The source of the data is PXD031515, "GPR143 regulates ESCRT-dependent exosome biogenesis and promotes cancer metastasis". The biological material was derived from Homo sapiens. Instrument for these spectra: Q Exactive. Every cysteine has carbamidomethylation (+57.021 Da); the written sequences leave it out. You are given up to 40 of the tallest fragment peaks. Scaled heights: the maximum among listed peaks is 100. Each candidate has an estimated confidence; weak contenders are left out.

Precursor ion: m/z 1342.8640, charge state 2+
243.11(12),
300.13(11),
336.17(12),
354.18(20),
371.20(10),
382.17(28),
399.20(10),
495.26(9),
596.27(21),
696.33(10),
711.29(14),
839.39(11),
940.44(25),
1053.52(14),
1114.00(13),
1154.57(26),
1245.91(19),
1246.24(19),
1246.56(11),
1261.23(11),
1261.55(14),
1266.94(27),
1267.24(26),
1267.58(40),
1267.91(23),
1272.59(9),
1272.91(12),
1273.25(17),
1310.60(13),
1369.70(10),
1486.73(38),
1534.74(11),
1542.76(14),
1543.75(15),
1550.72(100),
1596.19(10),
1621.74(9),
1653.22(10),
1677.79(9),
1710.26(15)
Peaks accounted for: no assignments
Candidate: none found